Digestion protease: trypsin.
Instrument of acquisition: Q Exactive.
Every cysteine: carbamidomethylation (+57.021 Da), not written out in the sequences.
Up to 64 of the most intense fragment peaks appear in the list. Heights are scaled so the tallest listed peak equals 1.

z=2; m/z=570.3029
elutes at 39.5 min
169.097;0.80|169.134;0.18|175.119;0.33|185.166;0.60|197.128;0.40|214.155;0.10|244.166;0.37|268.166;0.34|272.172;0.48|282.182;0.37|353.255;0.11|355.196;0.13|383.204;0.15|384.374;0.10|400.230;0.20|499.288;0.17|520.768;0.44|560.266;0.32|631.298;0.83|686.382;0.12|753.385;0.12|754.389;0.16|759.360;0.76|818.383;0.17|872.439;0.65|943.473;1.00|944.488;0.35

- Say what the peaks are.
  * 175.119 = y1 +R
* 400.230 = y3 +PQ
* 560.266 = y4 +C
* 631.298 = y5 +A
* 759.360 = y6 +Q
* 872.439 = y7 +L
* 943.473 = y8 +A
* 520.768 = y9(2+) +P
* 197.128 = b2 +VP
* 268.166 = b3 +A
* 383.204 = y3-NH3
* 169.134 = a2
* 169.097 = int. PA
* 282.182 = int. PAL

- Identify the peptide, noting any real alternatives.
  #1 VPALQACPQR (high)

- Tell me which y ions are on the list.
  y1, y3, y4, y5, y6, y7, y8 and y9.

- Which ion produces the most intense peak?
  Peak m/z 943.473 -> y8: the last 8 residues (ALQACPQR), charge 1+.

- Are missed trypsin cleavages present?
  Missed cleavages: none.

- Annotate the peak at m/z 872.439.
  What appears at m/z 872.439 is y7, namely the last 7 residues (LQACPQR), charge 1+.